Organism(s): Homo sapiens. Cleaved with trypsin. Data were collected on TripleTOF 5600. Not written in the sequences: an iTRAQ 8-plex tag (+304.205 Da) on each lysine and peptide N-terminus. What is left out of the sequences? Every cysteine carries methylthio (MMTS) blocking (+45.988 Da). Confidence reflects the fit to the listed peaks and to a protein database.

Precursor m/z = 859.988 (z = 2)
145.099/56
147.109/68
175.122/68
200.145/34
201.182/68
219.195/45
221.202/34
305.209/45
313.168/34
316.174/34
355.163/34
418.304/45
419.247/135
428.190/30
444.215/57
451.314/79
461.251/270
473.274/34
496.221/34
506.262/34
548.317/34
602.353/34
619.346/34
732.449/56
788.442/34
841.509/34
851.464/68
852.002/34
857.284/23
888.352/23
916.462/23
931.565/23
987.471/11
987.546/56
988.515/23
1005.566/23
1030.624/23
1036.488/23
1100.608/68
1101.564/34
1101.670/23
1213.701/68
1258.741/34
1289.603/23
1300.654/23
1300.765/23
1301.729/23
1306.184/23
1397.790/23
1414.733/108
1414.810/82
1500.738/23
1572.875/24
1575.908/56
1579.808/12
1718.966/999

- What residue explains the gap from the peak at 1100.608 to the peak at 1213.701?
  The spacing comes out at 113.093. That corresponds to leucine or isoleucine (L/I), residue mass 113.084.

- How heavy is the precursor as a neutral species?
  1717.961 Da, i.e. (m/z − 1.00728) × 2.

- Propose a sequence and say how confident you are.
  NSILAQVLDQSAR (confident)

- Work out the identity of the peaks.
  461.251 = y4, 419.247 = b1, 1100.608 = y10, 175.122 = y1, 851.464 = precursor-NH3++, 1213.701 = y11, 444.215 = y4-NH3, 987.546 = y9, 732.449 = b4, 602.353 = b3-NH3, 788.442 = y7, 1258.741 = b9, 931.565 = b6, 1030.624 = b7

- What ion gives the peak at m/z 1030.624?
  m/z 1030.624 represents b7, namely the first 7 residues (NSILAQV), charge 1+.

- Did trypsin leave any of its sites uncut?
  No missed cleavages.